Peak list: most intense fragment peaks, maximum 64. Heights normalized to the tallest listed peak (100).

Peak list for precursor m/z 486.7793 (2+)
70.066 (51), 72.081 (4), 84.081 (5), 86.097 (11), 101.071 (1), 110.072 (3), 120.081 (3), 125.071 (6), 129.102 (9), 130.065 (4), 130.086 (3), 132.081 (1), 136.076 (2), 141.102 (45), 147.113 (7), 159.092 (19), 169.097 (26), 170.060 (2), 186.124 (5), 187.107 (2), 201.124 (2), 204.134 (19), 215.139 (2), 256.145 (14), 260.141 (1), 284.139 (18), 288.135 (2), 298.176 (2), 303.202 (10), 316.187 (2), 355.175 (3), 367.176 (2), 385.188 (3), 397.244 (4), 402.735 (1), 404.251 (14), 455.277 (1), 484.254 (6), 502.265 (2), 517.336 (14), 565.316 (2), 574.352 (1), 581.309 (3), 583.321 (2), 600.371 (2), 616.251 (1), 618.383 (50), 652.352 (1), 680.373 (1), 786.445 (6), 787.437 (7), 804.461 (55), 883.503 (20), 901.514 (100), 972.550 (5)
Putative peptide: APWTLTVGK
Estimated confidence: 0.99
Modified residues: none
Formula: C46H73N11O12
Calculated monoisotopic mass: 971.5440 Da
Matched intensity: 92%
Bonds covered: 8 of 8
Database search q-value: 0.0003
Order not shown by the fragments: none
Assigned peaks:
- 901.51: y(8)
- 804.46: y(7)
- 70.07: imm. P
- 618.38: y(6)
- 141.10: a(2)
- 169.10: b(2)
- 883.50: y(8)-H2O
- 159.09: imm. W
- 204.13: y(2)
- 284.14: internal PW
- 256.15: internal PW-CO
- 404.25: y(4)
- 517.34: y(5)
- 86.10: imm. L/I
- 303.20: y(3)
- 129.10: y(1)-H2O
- 787.44: y(7)-NH3
- 147.11: y(1)
- 786.45: y(7)-H2O
- 84.08: imm. K-NH3
- 972.55: precursor
- 186.12: y(2)-H2O
- 72.08: imm. V
- 355.18: b(3)
- 130.09: y(1)-NH3
- 385.19: internal PWT
- 600.37: y(6)-H2O
- 316.19: internal TLT
- 298.18: internal TLT-H2O
- 201.12: internal TV
- 187.11: y(2)-NH3
- 215.14: internal TL
- 288.14: internal WT
- 367.18: internal PWT-H2O
- 502.27: internal WTLT
- 402.74: y(7)(2+)
- 652.35: b(6)-H2O
- 260.14: internal WT-CO

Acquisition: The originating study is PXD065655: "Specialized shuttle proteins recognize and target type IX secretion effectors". The sample was sourced from Flavobacterium johnsoniae. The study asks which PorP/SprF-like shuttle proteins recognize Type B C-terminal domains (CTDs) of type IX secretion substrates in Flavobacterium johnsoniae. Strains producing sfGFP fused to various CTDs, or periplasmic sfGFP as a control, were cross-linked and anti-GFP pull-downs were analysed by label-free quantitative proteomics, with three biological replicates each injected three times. Sample conditions: strain: CJ1827 (streptomycin-resistant derivative of ATCC 17061); material: cell lysate; medium: Casitone Yeast Extract (CYE); extract: anti-GFP co-immunoprecipitation after DSSO cross-linking. The digestion used trypsin. Data acquired on Q Exactive Plus. Fragment m/z values are singly charged equivalents where a charge could be assigned, and as recorded otherwise.